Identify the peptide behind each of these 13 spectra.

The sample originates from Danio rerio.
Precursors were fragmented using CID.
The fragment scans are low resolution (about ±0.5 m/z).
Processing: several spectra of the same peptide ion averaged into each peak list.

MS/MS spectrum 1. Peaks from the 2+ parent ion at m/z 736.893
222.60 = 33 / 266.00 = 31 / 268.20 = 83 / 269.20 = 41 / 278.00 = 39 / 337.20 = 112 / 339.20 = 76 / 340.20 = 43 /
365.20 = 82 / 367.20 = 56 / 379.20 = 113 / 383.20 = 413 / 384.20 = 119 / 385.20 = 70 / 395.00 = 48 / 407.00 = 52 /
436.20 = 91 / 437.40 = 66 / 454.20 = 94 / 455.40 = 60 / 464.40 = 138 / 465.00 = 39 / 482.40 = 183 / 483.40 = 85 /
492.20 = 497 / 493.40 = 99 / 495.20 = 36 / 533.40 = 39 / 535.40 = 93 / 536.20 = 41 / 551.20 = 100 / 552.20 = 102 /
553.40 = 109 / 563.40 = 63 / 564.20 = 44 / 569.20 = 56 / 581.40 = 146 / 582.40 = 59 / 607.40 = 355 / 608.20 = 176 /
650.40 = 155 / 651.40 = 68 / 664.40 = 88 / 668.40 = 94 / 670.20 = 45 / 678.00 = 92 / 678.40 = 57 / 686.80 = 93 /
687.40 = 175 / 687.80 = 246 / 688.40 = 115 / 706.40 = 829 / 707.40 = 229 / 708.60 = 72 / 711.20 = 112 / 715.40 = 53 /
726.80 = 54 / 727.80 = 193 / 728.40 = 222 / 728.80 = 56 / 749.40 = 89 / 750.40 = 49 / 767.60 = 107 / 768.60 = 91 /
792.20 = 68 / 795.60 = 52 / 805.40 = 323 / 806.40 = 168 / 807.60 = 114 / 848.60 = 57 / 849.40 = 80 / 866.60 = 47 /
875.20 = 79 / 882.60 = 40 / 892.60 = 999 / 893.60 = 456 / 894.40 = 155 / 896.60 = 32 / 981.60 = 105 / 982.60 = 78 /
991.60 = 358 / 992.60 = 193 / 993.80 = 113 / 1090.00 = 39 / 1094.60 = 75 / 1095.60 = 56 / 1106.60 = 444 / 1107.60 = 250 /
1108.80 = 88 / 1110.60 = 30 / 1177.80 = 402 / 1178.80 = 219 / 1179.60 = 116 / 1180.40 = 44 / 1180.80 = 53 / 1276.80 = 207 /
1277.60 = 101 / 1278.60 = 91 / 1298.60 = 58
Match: VPVADVSVVDLTCR
Match probability: 99%
Fragment ions:
y8	892.60
y6	706.40
y4	492.20
y8 13C	893.60
y10	1106.60
y11	1177.80
y9	991.60
y5	607.40
y7	805.40
y10 13C	1107.60
y6 13C	707.40
y11 13C	1178.80
y12	1276.80
prec-H2O++	727.80
y9 13C	992.60
b5	482.40
y13++	687.40
y7 13C	806.40
b7-H2O	650.40
b6	581.40
b5-H2O	464.40
y3	379.20
a6	553.40
b8	767.60
b10	981.60
y4 13C	493.40
a5	454.20
b7	668.40
b8-H2O	749.40
a3	268.20
b10 13C	982.60
a4	339.20
b11	1094.60
b7-H2O 13C	651.40
b6-H2O	563.40
b6 13C	582.40
b13	1298.60
b9-H2O	848.60
b4	367.20
b11 13C	1095.60
b8-H2O 13C	750.40
b9	866.60

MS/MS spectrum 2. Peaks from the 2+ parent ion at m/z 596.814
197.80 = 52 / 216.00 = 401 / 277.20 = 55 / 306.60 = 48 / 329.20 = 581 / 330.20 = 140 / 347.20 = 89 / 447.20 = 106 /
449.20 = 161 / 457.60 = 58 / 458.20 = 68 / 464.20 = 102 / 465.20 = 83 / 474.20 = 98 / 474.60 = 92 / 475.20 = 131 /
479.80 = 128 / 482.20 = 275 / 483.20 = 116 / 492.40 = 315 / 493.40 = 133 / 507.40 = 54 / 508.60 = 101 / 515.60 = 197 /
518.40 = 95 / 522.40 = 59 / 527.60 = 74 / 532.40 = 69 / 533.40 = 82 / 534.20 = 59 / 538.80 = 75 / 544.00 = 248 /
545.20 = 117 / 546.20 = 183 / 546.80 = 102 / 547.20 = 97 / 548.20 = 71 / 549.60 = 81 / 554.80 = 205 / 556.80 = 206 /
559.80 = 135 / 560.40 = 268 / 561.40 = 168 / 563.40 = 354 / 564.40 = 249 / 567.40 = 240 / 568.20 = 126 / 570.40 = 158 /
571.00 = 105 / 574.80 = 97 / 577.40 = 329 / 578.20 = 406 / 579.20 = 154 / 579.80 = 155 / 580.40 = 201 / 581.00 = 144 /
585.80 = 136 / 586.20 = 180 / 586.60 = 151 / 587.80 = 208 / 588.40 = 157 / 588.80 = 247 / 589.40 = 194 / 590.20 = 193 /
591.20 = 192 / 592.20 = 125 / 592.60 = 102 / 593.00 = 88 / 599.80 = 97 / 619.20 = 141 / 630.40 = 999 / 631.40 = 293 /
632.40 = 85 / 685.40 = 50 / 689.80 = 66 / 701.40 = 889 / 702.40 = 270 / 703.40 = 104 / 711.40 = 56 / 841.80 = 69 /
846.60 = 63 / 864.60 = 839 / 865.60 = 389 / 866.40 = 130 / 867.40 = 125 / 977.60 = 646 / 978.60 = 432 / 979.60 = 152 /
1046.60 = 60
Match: SQLYAPGETVK
Match probability: 99%
Fragment ions:
y6	630.40
y7	701.40
y8	864.60
y9	977.60
b3	329.20
y9 13C	978.60
b2	216.00
y8 13C	865.60
b5	563.40
b4	492.40
y6 13C	631.40
y7 13C	702.40
prec-H2O++	587.80
b4 13C	493.40
b4-NH3	475.20
b4-H2O	474.20
y3	347.20
y5	533.40
y4-H2O	458.20
b10	1046.60

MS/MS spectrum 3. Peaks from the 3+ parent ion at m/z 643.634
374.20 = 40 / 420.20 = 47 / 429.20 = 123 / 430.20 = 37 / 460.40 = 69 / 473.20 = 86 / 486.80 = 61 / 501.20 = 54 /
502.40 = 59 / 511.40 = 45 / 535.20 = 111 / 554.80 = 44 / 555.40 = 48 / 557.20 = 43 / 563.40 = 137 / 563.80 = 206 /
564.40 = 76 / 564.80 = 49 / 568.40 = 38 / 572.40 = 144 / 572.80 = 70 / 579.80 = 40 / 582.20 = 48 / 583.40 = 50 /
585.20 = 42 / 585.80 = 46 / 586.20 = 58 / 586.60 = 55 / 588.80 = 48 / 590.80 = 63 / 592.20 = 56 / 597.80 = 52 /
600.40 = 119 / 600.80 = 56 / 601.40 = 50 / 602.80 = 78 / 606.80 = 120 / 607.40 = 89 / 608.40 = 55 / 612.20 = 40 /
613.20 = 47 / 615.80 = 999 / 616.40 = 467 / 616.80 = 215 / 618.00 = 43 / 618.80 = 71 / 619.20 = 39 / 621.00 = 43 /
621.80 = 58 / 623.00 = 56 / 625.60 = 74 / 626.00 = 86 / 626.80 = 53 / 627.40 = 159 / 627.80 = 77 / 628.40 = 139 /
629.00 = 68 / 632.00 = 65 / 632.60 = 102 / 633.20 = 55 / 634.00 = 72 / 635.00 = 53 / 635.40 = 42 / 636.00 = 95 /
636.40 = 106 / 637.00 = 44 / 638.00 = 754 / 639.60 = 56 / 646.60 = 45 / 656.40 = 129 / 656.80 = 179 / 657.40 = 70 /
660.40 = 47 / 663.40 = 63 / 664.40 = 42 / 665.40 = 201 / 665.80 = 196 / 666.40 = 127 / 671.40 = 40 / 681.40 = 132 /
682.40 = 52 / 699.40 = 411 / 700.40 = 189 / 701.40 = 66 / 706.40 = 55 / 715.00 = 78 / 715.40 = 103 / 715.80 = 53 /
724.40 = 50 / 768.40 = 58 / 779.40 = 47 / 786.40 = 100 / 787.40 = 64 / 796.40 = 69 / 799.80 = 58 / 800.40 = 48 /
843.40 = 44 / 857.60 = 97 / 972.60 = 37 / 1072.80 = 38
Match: SSYYVVSGNDPTAQEPSK
Match probability: 99%
Fragment ions:
y12++	615.80
prec-H2O+++	638.00
b6	699.40
y13++	665.40
b6 13C	700.40
y11++ or a5	572.40
y11-H2O++	563.40
b6-H2O	681.40
y13-H2O++	656.40
y8++	429.20
b5	600.40
b7	786.40
y8	857.60
b12++	636.00
y4	460.40
b7 13C	787.40
b4	501.20
b6-H2O 13C	682.40
b8	843.40
y9	972.60

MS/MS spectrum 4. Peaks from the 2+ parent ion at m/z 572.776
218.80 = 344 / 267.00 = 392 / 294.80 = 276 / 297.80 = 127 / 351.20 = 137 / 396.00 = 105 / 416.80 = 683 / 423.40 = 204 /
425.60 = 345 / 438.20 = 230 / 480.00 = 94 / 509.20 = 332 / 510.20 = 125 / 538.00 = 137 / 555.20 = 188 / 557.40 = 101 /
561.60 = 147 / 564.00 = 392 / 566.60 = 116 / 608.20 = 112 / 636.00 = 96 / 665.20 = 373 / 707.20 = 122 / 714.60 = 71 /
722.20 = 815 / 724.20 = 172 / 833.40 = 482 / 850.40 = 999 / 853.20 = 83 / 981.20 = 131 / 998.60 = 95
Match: YMQGGVASGFK
Match probability: 99%
Fragment ions:
y9	850.40
y8	722.20
b9-H2O or y9-NH3	833.40
prec-H2O++	564.00
a2	267.00
y7	665.20
y9++	425.60
y5	509.20
b2	294.80
y4	438.20
y3	351.20
y10 or b10-NH3	981.20
y5 13C	510.20
b7	707.20
y6	608.20
b6	636.00
b4	480.00

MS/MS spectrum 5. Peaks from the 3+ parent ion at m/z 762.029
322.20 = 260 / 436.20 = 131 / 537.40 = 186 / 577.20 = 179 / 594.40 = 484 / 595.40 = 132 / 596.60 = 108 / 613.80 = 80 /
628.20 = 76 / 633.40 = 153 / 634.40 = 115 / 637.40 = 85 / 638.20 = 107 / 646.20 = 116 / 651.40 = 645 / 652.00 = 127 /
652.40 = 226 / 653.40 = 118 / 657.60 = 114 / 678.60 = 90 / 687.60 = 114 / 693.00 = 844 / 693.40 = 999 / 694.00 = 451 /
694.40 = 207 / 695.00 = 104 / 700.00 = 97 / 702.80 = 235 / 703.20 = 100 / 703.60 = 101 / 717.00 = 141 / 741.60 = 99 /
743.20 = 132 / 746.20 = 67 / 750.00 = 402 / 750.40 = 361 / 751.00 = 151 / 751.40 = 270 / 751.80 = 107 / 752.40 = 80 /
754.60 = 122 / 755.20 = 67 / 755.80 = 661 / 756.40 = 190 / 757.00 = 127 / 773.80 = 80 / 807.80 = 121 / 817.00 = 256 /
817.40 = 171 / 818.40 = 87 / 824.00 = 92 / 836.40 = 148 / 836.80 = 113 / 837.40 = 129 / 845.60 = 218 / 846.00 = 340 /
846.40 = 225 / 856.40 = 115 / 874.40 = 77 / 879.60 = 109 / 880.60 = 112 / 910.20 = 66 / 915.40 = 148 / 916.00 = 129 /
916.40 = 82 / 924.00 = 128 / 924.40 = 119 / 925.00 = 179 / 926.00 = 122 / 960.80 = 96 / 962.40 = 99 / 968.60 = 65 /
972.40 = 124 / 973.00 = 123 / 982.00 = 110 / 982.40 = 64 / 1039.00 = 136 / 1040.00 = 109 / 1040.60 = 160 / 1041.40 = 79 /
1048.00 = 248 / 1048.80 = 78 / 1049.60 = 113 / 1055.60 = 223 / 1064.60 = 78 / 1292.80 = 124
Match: STPDGTETGDFLALDLGGTNFR
Match probability: 90%
Fragment ions:
y6	651.40
y5	594.40
b17++	846.00
y2	322.20
b9	846.40
b21++	1055.60
prec-H2O+++	756.40
y4	537.40
b19++	925.00
b16++	817.40
y6-H2O	633.40
y5 13C	595.40
y3	436.20
b19-H2O++	916.00
b20++	982.00
y8	879.60
b18++	874.40

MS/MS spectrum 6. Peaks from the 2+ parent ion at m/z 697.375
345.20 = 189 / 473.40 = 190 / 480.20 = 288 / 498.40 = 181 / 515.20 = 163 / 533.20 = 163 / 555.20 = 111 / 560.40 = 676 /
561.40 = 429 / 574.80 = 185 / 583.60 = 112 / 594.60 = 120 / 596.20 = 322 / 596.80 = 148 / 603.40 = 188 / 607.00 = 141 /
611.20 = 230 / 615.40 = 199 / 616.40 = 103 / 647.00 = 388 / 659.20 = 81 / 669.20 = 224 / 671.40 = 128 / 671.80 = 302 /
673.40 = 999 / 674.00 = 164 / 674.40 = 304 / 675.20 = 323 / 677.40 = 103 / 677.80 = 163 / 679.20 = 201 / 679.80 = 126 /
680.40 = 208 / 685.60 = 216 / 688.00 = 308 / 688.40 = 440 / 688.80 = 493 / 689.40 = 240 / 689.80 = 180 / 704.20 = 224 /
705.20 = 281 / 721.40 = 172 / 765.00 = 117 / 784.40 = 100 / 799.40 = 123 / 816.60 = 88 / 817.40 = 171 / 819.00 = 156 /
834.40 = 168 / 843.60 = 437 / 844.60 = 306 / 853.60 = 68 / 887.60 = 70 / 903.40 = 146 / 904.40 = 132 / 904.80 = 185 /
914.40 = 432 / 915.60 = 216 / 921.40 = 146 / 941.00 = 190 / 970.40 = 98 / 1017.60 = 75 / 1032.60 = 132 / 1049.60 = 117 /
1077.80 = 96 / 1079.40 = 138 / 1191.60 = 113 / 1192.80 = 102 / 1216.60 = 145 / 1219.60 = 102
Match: TTNYAGILSQGLR
Match probability: 99%
Fragment ions:
y6	673.40
y5	560.40
prec-H2O++	688.80
y8	843.60
y9	914.40
y12++	647.00
y11++	596.20
y8 13C	844.60
b4	480.20
y9 13C	915.60
y4	473.40
y3	345.20
b7	721.40
b8-NH3	817.40
b8	834.40
b5-H2O	533.20
b9-H2O	903.40
b9	921.40
b10-NH3	1032.60
b10	1049.60
y11	1191.60
b12	1219.60
y10	1077.80

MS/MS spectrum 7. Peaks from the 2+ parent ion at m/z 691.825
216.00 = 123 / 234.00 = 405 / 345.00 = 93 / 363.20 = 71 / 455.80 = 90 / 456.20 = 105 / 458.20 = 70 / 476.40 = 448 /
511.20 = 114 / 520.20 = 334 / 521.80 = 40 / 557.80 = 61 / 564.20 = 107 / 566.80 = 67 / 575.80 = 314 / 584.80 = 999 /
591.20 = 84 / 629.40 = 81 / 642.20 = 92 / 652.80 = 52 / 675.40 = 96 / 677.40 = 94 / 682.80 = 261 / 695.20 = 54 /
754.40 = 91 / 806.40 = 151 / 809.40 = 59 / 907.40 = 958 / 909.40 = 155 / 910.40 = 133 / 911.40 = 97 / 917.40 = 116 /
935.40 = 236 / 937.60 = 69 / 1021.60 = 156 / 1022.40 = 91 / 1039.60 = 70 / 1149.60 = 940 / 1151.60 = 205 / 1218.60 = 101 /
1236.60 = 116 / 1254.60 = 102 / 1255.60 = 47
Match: VDEERYDLESK
Match probability: 99%
Fragment ions:
y9++	584.80
b7	907.40
b9	1149.60
y4	476.40
y2	234.00
y8++	520.20
prec-H2O++	682.80
y9-NH3	1151.60
y8-H2O	1021.60
b10	1236.60
b10-H2O	1218.60
y10++	642.20
y8-H2O 13C	1022.40
y6	754.40
y7++	455.80
y5	591.20
b5	629.40
y3	363.20
y8	1039.60
y4-H2O	458.20

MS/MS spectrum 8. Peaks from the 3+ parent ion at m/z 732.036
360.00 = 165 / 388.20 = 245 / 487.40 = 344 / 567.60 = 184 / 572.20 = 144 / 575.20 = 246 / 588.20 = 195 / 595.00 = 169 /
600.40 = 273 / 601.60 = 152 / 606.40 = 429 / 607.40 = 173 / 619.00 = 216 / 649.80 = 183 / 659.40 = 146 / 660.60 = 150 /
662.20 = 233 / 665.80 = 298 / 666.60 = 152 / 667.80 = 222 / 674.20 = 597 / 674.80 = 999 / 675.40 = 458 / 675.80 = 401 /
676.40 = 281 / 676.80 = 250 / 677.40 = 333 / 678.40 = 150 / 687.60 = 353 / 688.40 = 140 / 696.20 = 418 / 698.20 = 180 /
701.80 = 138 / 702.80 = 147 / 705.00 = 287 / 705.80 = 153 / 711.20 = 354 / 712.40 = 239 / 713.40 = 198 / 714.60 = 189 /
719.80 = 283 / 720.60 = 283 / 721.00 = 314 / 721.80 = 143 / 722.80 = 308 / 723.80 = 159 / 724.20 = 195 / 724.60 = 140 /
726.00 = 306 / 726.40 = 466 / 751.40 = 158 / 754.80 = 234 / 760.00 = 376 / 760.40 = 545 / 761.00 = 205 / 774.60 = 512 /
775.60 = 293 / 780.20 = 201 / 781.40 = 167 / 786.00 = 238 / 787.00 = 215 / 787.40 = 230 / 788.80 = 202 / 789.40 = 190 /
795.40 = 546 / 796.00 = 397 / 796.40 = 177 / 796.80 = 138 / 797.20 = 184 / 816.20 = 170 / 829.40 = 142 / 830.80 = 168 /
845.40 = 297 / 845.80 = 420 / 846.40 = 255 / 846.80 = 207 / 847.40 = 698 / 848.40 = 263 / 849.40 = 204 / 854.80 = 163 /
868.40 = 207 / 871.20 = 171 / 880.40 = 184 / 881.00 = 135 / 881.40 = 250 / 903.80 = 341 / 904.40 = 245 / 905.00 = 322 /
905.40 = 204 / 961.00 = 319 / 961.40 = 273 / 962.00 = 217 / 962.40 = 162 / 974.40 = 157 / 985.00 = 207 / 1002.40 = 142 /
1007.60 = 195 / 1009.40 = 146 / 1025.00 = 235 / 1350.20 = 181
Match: SGQYGLAGIC[Carbamidomethyl]NGGGGASSIVIQK
Match probability: 99%
Fragment ions:
y14++	674.80
b9	847.40
y17++	795.40
y7	774.60
prec-H2O+++	726.40
b6	606.40
y8 or b19-H2O++	845.80
b16++	711.20
y6	687.60
y4	487.40
b20++	903.80
b7	677.40
y7 13C	775.60
y5	600.40
b9 13C	848.40
b10	1007.60
b6 13C	607.40
b7 13C	678.40
b7-H2O	659.40
y6 13C	688.40

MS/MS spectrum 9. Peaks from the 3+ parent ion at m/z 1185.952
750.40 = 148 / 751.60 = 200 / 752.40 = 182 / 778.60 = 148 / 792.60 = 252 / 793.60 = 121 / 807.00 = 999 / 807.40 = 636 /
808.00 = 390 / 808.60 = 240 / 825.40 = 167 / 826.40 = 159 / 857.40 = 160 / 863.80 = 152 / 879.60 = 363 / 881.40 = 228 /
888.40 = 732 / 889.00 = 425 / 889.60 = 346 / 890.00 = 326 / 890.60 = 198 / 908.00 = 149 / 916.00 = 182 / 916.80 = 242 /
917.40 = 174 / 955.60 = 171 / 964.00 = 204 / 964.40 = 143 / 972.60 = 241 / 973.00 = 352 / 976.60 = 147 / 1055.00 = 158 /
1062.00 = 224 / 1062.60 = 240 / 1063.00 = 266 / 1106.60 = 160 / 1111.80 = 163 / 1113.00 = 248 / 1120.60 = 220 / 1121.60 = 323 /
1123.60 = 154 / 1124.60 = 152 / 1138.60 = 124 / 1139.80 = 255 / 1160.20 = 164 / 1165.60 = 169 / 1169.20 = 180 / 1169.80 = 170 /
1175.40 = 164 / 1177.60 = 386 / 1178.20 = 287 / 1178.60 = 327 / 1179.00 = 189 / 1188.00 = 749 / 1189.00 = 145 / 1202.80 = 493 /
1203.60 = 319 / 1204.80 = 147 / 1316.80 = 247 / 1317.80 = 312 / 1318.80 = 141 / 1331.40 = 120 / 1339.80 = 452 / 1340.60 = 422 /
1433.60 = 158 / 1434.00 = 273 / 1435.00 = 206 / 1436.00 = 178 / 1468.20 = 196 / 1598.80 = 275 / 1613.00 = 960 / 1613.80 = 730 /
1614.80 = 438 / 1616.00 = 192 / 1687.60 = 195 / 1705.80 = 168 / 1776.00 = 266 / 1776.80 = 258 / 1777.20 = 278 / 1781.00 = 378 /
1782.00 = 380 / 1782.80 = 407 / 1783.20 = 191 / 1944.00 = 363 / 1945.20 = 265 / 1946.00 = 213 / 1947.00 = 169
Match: VHEAELLSPGSTLVSFIYPAQNPELLQM[Oxidation]LSQK
Match probability: 90%
Fragment ions:
y14++	807.00
y14	1613.00
y14 13C	1613.80
y10	1202.80
b22++	1177.60
b17 13C	1782.00
b17	1781.00
b8	879.60
b18	1944.00
b18++	973.00
b14	1434.00
y15	1776.00
b18 13C	1945.20
y15 13C	1776.80
b7	792.60
y11	1316.80
b11 or b21++	1120.60
b14 13C	1435.00
b27++	1468.20
b31++	1705.80
y19++ or b21-H2O++	1111.80
y6	750.40
b9 or y8	976.60
b7 13C	793.60

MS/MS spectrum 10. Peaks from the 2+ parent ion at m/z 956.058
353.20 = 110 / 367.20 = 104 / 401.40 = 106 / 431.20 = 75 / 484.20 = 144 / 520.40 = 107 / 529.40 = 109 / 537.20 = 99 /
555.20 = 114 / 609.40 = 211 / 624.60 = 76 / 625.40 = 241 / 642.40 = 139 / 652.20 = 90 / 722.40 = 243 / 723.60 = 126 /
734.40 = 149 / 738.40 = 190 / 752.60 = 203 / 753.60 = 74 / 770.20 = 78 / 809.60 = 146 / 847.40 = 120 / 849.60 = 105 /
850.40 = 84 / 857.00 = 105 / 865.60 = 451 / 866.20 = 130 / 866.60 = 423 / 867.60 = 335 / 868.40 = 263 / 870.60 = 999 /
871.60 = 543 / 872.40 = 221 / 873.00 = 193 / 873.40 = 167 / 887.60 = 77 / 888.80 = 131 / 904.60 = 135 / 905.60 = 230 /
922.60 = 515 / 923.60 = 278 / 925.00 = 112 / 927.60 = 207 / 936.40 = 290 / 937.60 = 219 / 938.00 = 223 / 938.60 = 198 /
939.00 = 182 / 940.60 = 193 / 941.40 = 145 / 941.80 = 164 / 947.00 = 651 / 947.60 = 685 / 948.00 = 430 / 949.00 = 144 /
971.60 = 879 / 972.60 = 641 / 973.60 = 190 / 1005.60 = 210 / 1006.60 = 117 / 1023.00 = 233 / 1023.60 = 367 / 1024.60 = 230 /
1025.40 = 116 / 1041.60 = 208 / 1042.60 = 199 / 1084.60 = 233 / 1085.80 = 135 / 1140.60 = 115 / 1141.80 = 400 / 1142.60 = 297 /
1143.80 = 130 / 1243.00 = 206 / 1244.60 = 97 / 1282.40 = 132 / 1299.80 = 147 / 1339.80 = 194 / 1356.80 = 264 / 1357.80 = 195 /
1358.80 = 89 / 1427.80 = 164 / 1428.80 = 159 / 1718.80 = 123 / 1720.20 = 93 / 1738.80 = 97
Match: SLGLIAGGTGITPMLQLIR
Match probability: 99%
Fragment ions:
y7	870.60
y8	971.60
prec-H2O++	947.00
y8 13C	972.60
y7 13C	871.60
b11-H2O	922.60
y10	1141.80
b12-H2O	1023.60
b11-H2O 13C	923.60
y13	1356.80
y5-NH3	625.40
y9	1084.60
b12-H2O 13C	1024.60
b12	1041.60
y13 13C	1357.80
y13-NH3	1339.80
b11	940.60
y14	1427.80
y14 13C	1428.80
y12	1299.80
b11 13C	941.40
b5	484.20
y5	642.40
b4-H2O	353.20
y4	529.40
y3	401.40
y5-H2O	624.60

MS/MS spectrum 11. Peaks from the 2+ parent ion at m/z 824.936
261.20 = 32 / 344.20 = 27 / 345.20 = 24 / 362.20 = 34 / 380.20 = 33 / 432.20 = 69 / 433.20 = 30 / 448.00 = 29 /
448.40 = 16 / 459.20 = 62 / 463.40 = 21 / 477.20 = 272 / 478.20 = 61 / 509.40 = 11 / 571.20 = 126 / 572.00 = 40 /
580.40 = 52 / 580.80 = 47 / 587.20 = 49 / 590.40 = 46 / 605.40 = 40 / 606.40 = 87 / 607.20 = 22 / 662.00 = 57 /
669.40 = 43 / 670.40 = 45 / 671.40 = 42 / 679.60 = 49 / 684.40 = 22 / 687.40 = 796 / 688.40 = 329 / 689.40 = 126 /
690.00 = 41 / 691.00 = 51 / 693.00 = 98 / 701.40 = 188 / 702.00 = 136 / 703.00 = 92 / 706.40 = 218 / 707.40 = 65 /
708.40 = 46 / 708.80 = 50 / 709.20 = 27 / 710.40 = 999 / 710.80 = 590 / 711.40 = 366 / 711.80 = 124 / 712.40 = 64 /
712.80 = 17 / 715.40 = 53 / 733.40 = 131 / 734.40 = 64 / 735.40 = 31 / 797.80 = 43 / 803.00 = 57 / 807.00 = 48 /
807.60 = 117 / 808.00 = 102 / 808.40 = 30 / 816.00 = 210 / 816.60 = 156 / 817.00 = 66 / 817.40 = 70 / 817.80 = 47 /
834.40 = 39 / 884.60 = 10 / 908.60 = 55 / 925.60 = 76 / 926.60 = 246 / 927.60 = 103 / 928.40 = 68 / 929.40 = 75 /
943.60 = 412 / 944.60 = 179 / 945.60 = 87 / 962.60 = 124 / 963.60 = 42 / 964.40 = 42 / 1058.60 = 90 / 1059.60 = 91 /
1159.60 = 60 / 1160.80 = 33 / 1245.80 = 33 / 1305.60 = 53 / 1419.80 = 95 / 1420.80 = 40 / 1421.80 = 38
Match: TKPYTDQKPGTSGLR
Match probability: 99%
Fragment ions:
y13++	710.40
y7	687.40
y9	943.60
y7 13C	688.40
y9-NH3	926.60
b6	706.40
prec-H2O++	816.00
y13-H2O++	701.40
y9 13C	944.60
b8	962.60
y9-NH3 13C	927.60
y13	1419.80
b9	1059.60
y10	1058.60
y9-H2O	925.60
y4	432.20
b6 13C	707.40
y11	1159.60
y12++	662.00
y11++	580.40
y6	590.40
y7-NH3	670.40
y7-H2O	669.40
b8 13C	963.60
y13 13C	1420.80
b7	834.40
y7++	344.20

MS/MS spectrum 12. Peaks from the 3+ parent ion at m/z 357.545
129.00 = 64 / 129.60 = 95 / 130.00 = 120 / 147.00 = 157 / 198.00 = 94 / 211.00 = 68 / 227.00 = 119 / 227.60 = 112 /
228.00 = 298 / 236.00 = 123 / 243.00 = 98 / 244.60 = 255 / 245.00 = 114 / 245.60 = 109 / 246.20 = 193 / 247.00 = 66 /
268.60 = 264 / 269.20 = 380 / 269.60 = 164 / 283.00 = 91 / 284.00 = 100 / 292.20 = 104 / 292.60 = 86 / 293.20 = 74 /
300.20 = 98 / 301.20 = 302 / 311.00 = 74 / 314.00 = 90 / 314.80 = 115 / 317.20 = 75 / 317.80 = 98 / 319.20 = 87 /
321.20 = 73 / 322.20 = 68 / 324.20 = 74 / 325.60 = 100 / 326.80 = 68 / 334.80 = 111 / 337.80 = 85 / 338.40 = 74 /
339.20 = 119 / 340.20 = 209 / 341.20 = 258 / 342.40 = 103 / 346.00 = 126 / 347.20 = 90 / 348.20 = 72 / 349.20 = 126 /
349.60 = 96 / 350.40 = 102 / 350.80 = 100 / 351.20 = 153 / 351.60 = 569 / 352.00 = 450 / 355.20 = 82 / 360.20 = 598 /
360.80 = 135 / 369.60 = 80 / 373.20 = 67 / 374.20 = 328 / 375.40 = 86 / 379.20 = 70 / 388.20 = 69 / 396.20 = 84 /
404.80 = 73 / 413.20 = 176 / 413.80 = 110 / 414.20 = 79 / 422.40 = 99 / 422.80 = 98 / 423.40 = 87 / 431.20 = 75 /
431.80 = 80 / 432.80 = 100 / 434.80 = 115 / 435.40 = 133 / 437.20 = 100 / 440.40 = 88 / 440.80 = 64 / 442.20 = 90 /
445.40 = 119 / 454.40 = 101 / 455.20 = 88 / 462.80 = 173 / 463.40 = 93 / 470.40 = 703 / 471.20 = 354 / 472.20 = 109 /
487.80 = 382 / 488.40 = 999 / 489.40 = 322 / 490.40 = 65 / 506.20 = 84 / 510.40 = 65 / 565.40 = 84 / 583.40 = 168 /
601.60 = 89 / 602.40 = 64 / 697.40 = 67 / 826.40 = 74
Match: VQLELNQVK
Match probability: 99%
Fragment ions:
y4	488.40
b4	470.40
prec-H2O+++	351.60
y3	374.20
y4 13C	489.40
y5++	301.20
b3	341.20
y4++	244.60
y2	246.20
b7++ or y7-H2O++	413.20
b8++	462.80
b5	583.40
y1	147.00
b6++	349.20
y7++	422.40
y3 13C	375.40
b3-NH3	324.20
b2-NH3	211.00
b6	697.40
y1-H2O	129.00

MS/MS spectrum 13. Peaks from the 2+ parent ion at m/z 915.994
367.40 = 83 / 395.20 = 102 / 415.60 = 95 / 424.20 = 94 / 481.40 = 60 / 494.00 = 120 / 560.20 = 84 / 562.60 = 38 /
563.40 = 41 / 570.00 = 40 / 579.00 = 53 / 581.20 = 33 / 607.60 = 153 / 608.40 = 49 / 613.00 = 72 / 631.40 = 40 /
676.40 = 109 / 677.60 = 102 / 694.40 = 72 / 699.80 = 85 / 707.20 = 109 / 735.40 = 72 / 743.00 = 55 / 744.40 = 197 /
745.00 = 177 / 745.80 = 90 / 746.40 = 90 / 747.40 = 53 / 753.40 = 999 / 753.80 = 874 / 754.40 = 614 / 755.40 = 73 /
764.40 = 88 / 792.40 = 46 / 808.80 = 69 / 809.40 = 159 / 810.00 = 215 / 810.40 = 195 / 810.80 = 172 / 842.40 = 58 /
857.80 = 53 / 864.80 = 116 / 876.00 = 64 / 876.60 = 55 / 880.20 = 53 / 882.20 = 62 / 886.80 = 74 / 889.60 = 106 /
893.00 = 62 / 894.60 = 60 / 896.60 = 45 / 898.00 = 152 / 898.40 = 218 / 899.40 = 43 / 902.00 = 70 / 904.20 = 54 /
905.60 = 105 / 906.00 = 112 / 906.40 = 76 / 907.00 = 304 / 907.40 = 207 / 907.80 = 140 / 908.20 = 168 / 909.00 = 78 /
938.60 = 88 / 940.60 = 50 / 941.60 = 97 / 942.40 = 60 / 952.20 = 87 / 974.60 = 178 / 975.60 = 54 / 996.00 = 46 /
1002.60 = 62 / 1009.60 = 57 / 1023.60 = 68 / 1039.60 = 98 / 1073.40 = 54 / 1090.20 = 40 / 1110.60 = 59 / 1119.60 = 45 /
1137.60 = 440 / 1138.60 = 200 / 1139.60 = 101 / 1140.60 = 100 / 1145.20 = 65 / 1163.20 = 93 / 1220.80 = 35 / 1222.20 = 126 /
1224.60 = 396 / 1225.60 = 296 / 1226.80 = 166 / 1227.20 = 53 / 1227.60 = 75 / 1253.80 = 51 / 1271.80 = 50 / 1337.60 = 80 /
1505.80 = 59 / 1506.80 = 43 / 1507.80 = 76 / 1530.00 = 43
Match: VLLPALSPTM[Oxidation]TMGTVQR
Match probability: 90%
Competing matches: VLLPALSPTMTM[Oxidation]GTVQR [10%]
Same sequence; the site is what is uncertain.
Fragment ions (first sequence):
y14++	753.40
y10	1137.60
y11	1224.60
prec-H2O++	907.00
y11 13C	1225.60
y15++	810.00
y10 13C	1138.60
b6	607.60
b7-H2O	676.40
a4	395.20
b10	1039.60
y5	560.20
y12	1337.60
y11++	613.00
b7	694.40
y14	1505.80
b12-H2O	1253.80
b12	1271.80
b6 13C	608.40
y7	792.40
y10-H2O	1119.60
y14 13C	1506.80